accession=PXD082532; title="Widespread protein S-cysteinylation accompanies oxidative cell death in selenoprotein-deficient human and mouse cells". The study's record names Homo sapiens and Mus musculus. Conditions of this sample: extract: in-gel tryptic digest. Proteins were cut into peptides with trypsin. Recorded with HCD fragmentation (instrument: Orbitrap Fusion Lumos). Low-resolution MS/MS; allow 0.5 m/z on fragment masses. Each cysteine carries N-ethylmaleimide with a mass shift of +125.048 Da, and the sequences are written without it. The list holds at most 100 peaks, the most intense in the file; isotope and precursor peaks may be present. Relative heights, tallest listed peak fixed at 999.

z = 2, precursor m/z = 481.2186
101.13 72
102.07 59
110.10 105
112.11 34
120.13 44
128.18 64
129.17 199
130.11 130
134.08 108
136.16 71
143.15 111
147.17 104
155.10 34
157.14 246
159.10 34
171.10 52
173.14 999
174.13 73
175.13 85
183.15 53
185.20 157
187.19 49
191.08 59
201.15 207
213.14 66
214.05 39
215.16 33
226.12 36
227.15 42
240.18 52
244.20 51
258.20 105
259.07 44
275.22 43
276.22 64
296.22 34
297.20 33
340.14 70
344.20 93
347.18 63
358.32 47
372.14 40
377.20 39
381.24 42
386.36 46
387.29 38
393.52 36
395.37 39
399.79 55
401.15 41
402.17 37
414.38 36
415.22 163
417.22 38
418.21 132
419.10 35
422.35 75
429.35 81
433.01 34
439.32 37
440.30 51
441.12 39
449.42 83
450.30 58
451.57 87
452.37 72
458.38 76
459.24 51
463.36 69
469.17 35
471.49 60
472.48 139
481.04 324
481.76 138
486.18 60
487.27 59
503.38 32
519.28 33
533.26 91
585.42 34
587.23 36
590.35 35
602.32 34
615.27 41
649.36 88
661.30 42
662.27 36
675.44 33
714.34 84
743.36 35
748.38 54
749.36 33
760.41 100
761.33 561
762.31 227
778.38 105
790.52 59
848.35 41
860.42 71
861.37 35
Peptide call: TVCDAAEK
Chance of being right: 99%
Mods: only the fixed ones | Chemical formula: C39H64N10O16S | Calculated mass: 960.4222 Da | Matched intensity: 37% | Bond coverage: 7 of 7 | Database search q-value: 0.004 | From protein: Perilipin-3 (PLIN3, O60664) | Protein positions: 58-65 | Residues whose order the peaks leave open: none
Assigned peaks:
173.14: a2
761.33: y6
762.31: y6 13C
201.15: b2
129.17: y1-H2O
472.48: p-H2O++
418.21: y4
258.20: y2-H2O or y5-H2O++
147.17: y1
533.26: y5
860.42: y7
276.22: y2
347.18: y3
183.15: b2-H2O
615.27: b5
419.10: y4 13C
861.37: y7 13C
743.36: y6-H2O